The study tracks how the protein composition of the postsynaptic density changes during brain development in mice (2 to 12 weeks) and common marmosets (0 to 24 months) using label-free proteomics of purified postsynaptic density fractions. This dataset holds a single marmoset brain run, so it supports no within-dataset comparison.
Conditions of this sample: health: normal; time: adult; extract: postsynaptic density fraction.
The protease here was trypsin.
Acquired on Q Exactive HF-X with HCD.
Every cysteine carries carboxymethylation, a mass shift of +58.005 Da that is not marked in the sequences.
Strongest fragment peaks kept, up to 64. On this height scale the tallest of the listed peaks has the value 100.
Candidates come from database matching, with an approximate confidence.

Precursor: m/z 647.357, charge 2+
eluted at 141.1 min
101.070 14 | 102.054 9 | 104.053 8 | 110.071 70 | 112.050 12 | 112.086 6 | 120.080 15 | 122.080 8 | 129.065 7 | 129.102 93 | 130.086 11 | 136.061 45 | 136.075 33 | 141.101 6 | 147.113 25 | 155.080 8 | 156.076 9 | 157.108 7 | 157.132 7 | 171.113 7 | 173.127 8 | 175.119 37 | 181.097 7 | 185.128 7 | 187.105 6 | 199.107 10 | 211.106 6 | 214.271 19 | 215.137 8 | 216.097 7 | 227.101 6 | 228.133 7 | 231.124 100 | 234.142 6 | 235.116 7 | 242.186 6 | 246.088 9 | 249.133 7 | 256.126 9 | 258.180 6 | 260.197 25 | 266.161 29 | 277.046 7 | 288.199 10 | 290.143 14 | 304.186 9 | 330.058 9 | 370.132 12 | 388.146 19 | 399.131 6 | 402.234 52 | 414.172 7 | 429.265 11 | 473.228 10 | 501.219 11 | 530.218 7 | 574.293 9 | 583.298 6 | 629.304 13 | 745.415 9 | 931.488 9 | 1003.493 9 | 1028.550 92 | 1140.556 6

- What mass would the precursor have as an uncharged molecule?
  The value is 1292.699 Da, the product of (m/z − 1.00728) and 2.

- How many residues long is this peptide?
  A total of 10 residues.

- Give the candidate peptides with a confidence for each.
  KHPWQSELLR
Assignment confidence: high

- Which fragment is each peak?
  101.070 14 immonium Q | 102.054 9 immonium E | 104.053 8 ? | 110.071 70 immonium H | 112.050 12 ? | 112.086 6 immonium R-17 | 120.080 15 ? | 122.080 8 ? | 129.065 7 ? | 129.102 93 ? | 130.086 11 ? | 136.061 45 ? | 136.075 33 ? | 141.101 6 ? | 147.113 25 ? | 155.080 8 ? | 156.076 9 ? | 157.108 7 y1-18 | 157.132 7 ? | 171.113 7 ? | 173.127 8 ? | 175.119 37 y1 | 181.097 7 ? | 185.128 7 ? | 187.105 6 ? | 199.107 10 ? | 211.106 6 ? | 214.271 19 ? | 215.137 8 ? | 216.097 7 ? | 227.101 6 ? | 228.133 7 ? | 231.124 100 ? | 234.142 6 ? | 235.116 7 ? | 242.186 6 ? | 246.088 9 ? | 249.133 7 b2-17 | 256.126 9 ? | 258.180 6 ? | 260.197 25 ? | 266.161 29 b2 | 277.046 7 ? | 288.199 10 y2 | 290.143 14 ? | 304.186 9 ? | 330.058 9 ? | 370.132 12 ? | 388.146 19 ? | 399.131 6 ? | 402.234 52 ? | 414.172 7 ? | 429.265 11 ? | 473.228 10 ? | 501.219 11 ? | 530.218 7 ? | 574.293 9 y9-18(2+) | 583.298 6 y9(2+) | 629.304 13 ? | 745.415 9 y6 | 931.488 9 y7 | 1003.493 9 ? | 1028.550 92 y8 | 1140.556 6 ?

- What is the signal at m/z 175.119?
  The peak at m/z 175.119 is assigned to y1, which represents the last residue (R), charge 1+.